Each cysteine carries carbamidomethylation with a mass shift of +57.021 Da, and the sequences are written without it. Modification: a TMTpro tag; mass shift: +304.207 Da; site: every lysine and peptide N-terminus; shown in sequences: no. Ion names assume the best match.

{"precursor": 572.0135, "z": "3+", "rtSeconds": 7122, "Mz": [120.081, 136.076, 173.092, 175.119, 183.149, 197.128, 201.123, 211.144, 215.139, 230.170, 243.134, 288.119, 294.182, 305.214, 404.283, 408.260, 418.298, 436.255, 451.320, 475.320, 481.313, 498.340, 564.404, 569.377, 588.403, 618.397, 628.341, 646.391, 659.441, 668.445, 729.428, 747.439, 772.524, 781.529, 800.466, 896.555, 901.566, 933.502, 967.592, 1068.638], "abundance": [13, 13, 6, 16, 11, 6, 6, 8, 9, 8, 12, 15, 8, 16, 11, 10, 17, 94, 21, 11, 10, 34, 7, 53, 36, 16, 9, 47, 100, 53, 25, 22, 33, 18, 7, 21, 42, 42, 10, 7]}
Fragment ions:
* 436.255 = b1
* 569.377 = y5
* 668.445 = y6
* 646.391 = b3
* 933.502 = b6
* 498.340 = y4
* 729.428 = b4-H2O
* 747.439 = b4
* 896.555 = y8
* 781.529 = y7
* 175.119 = y1
* 305.214 = intact tag
* 618.397 = a3
* 288.119 = int(TAD)
* 183.149 = int(PI-CO)
* 481.313 = y4-NH3
* 967.592 = y9
* 408.260 = a1
* 215.139 = int(IT)
* 211.144 = int(PI)
* 800.466 = b5-H2O
* 1068.638 = y10
* 173.092 = int(TA)
* 197.128 = int(IT-H2O)
Matches: {"MPITADLVAPILR": 0.99}
Modified residues: only the fixed ones; Molecular formula: C72[13C]7H137N17[15N]2O20S; Monoisotopic mass: 1713.0184 Da; Matched intensity: 61%; Bond coverage: 9 of 12; Source protein: Dual E2 ubiquitin-conjugating enzyme/E3 ubiquitin-protein ligase BIRC6 (Birc6, O88738); Species: Mus musculus; Precursor neutral mass: 1713.019 Da

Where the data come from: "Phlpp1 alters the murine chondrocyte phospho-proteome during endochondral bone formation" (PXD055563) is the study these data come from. Sample source (organism): Mus musculus. The sample: material: chondrocytes; extract: total protein (unenriched); fraction: 06. Enzyme used for proteolysis: trypsin. For these measurements the instrument was Orbitrap Fusion Lumos.